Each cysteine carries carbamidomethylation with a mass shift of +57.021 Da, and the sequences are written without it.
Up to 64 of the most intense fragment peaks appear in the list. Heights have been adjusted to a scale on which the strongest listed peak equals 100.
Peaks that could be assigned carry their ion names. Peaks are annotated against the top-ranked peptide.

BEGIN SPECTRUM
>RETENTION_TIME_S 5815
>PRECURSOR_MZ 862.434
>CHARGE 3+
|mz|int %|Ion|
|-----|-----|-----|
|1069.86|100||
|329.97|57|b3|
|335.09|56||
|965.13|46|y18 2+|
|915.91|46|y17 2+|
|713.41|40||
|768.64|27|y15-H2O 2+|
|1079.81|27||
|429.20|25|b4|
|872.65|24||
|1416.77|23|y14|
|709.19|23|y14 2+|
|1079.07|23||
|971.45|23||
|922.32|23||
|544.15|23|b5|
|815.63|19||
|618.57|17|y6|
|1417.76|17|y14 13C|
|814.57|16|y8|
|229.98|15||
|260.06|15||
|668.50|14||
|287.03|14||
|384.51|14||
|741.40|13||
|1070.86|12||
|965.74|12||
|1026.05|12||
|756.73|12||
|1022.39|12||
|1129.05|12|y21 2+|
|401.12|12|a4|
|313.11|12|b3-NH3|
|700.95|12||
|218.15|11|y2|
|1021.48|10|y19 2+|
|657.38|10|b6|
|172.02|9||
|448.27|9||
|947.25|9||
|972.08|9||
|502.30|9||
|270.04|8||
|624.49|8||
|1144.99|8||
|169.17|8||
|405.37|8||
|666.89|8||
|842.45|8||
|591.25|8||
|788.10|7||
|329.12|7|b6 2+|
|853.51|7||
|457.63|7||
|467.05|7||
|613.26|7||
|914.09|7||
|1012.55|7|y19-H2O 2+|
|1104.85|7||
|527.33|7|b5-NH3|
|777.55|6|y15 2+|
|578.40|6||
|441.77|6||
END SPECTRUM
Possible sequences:
1. [+43.0058]-GNDVDIVFEHPGEATFPVSTLVAK	doubtful
Precursor neutral mass: 2584.280 Da

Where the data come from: The sample was taken from Methylorubrum extorquens PA1. Experimental condition: strain: PA1; material: bacterial cells. The digesting enzyme was trypsin. The instrument was Orbitrap Fusion, and the fragmentation method was HCD. Expect fragment mass errors of up to 0.5 m/z.